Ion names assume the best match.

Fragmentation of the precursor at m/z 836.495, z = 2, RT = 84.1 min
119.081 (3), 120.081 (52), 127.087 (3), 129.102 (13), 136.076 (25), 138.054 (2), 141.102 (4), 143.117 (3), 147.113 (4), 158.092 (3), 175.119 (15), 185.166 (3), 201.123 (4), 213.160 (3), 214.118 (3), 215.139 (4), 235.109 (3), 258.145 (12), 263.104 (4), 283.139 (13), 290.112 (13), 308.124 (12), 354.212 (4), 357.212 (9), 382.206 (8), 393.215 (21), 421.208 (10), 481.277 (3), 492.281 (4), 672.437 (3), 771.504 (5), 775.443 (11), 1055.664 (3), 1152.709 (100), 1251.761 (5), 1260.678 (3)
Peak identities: 1152.709 y11, 136.076 immonium Y, 393.215 a4, 175.119 y1, 283.139 int PNA, 290.112 b3-H2O, 258.145 int SGL, 308.124 b3, 421.208 b4, 357.212 int SGLV, 382.206 int VPNA, 1251.761 y12, 771.504 y7, 215.139 int TI, 1055.664 y10, 213.160 int LV, 672.437 y6, 185.166 int LV-CO, 481.277 int PNAVV, 158.092 y1-NH3
Possible peptides:
#1 YSGLVPNAVVLVATIR | 90%
Matched intensity: 69%; Cleavages seen: 7 of 15; Protein match: C-1-tetrahydrofolate synthase, cytoplasmic (DPMN_089028, A0A9D4KVM2); Residues: 608-623; Precursor neutral mass: 1670.975 Da; Order not fixed by the main ion series: Y1-G3, N7-V9, L11-I15

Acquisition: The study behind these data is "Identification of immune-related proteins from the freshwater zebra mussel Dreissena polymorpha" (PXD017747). Origin (species): Dreissena polymorpha. Enzymatic digestion was performed using trypsin. Which instrument? Q Exactive HF.